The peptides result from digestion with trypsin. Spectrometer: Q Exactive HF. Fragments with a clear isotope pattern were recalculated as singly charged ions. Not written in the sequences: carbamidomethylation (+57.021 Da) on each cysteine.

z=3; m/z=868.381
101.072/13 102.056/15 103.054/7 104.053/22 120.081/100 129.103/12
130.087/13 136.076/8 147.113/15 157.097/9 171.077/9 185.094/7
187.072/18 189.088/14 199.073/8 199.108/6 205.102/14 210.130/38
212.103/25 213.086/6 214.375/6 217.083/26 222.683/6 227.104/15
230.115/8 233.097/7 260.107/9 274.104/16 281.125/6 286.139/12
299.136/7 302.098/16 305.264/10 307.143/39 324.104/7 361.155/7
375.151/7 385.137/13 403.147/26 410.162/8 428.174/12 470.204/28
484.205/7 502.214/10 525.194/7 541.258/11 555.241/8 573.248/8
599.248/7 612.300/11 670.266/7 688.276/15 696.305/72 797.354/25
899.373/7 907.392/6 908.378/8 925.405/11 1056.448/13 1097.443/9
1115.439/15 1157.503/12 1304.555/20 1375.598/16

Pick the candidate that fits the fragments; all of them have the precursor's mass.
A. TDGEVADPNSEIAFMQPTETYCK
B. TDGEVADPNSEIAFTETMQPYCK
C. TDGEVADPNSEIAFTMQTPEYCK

TDGEVADPNSEIAFTMQTPEYCK, labeled C. Totals of matched b and y ions: 14 for A, 15 for B and 19 for C.

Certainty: confident
Assignments:
ion	m/z
imm. Q	101.072
imm. E	102.056
imm. M	104.053
imm. F	120.081
y1-H2O+	129.103
y1-NH3+	130.087
imm. Y	136.076
y1+	147.113
int. GE	187.072
a2+	189.088
b2-H2O+	199.073
int. TP	199.108
int. TM-CO	205.102
int. PN	212.103
int. DP	213.086
b2+	217.083
int. PE	227.104
int. QT	230.115
int. TM	233.097
int. MQ	260.107
b3+	274.104
int. PNS-H2O	281.125
int. GEV	286.139
int. PNS	299.136
int. DGE	302.098
y2+	307.143
int. TMQ	361.155
a4+	375.151
b4-H2O+	385.137
b4+	403.147
int. PNSE	428.174
y3+	470.204
b5-H2O+	484.205
b5+	502.214
int. PNSEI	541.258
b6-H2O+	555.241
b6+	573.248
y4+	599.248
int. PNSEIA	612.300
b7-H2O+	670.266
b7+	688.276
y5+	696.305
y6+	797.354
b9+	899.373
y7-H2O+	907.392
y7-NH3+	908.378
y7+	925.405
y8+	1056.448
b11-H2O+	1097.443
b11+	1115.439
y9+	1157.503
y10+	1304.555
y11+	1375.598